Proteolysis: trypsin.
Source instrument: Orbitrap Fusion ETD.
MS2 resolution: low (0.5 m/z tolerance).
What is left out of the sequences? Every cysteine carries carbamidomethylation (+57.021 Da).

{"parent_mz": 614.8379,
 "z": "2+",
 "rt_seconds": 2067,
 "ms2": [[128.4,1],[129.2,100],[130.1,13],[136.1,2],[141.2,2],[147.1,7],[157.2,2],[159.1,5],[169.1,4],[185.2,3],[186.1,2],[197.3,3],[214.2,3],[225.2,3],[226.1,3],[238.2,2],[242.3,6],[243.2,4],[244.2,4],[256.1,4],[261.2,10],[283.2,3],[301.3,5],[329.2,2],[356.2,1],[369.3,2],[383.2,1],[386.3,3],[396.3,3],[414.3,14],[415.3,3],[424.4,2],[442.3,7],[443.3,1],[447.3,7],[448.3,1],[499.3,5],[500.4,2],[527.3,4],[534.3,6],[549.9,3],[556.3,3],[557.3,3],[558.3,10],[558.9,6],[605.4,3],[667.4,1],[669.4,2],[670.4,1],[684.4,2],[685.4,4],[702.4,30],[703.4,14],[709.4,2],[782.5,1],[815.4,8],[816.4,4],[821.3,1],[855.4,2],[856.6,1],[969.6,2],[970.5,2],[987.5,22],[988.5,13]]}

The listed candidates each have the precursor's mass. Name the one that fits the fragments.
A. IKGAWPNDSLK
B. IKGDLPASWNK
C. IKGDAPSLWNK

B, which is IKGDLPASWNK. Matched fragment ions of the b and y series: 6 for A, 13 for B and 11 for C.

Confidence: almost certain, 99%
Labelled peaks: {"147.1": "y1", "261.2": "y2", "447.3": "y3", "534.3": "y4", "605.4": "y5", "702.4": "y6", "815.4": "y7", "987.5": "y9", "558.3": "y10^2", "242.3": "b2", "414.3": "b4", "527.3": "b5", "129.2": "y1-H2O", "244.2": "y2-NH3", "684.4": "y6-H2O", "685.4": "y6-NH3", "969.6": "y9-H2O", "225.2": "b2-NH3", "396.3": "b4-H2O", "214.2": "a2", "386.3": "a4", "499.3": "a5", "159.1": "imm(W)", "415.3": "b4 isotope", "448.3": "y3 isotope", "703.4": "y6 isotope", "816.4": "y7 isotope", "988.5": "y9 isotope"}